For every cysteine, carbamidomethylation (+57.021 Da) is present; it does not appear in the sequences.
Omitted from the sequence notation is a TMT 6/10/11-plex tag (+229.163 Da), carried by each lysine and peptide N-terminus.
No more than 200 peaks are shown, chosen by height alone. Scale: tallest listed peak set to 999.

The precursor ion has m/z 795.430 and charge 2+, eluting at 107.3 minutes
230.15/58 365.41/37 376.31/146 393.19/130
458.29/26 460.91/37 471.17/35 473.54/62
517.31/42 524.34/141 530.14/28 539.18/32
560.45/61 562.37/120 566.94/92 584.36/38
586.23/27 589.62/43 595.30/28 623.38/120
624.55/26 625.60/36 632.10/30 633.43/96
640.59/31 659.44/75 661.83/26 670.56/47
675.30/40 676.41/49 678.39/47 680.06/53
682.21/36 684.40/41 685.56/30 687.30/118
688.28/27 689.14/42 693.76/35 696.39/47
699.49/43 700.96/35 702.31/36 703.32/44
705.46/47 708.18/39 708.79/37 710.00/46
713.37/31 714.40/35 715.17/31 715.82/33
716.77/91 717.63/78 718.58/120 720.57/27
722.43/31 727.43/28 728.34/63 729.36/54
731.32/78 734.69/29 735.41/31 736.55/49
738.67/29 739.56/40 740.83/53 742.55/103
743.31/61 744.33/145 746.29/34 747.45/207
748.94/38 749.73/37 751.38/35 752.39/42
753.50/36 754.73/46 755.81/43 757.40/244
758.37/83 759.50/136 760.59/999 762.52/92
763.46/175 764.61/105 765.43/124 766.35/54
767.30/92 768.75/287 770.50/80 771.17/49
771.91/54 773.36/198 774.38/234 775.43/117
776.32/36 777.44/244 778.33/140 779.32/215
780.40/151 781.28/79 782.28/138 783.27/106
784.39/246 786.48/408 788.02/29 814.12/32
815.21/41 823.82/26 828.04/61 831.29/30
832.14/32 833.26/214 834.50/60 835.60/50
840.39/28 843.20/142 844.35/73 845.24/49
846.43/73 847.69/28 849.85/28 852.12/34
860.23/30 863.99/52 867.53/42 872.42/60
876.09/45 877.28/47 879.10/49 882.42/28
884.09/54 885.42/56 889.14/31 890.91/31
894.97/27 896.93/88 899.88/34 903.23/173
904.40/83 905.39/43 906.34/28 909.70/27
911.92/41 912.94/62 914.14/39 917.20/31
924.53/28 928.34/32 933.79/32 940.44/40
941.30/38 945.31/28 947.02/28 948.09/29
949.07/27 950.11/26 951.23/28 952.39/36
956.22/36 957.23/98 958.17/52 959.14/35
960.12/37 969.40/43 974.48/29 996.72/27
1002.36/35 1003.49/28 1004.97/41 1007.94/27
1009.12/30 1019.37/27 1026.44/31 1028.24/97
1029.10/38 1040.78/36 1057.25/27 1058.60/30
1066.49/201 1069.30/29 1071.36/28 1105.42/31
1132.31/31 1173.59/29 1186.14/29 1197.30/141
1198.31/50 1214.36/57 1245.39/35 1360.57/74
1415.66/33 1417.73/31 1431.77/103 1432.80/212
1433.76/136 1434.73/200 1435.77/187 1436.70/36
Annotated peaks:
- 376.31: y1
- 562.37: y2
- 633.43: y3
- 747.45: y4
- 846.43: y5
- 903.23: y6
- 1066.49: y7
- 393.19: b1
- 524.34: b2
- 687.30: b3
- 744.33: b4
- 843.20: b5
- 957.23: b6
- 940.44: b6-NH3
- 786.48: p-H2O++
- 688.28: b3 M+1
- 844.35: b5 M+1
- 904.40: y6 M+1
- 958.17: b6 M+1
Putative IDs:
  YMYGVNAWK (very high)
Modifications: only the fixed ones | Intensity explained: 17% | Bond coverage: 8 of 8 | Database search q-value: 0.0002 | Protein match: Zinc finger MYM-type protein 4 (ZMYM4, Q5VZL5) | Residues: 1207-1215 | Protein's organism: Homo sapiens | Neutral mass: 1588.845 Da | Order not shown by the fragments: none

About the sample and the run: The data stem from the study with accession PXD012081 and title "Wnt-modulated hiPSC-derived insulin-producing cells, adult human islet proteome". The biological material was derived from Homo sapiens. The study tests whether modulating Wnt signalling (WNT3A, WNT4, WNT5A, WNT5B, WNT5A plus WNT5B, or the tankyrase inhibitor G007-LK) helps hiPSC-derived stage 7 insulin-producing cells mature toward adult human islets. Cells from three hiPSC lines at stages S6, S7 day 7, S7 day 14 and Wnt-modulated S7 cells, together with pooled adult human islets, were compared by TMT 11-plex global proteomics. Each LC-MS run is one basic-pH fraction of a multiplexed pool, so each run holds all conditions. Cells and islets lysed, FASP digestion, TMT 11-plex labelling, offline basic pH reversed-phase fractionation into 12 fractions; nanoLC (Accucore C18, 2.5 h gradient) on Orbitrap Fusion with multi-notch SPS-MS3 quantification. Recorded for this sample: run type: fraction series; material: hiPSC-derived pancreatic endocrine cells and adult pancreatic islets (mixed in TMT pool); extract: basic pH reversed-phase peptide fraction. Protein cleavage by trypsin. Instrument and fragmentation method: Orbitrap Fusion, CID. Fragment tolerance: 0.5 m/z.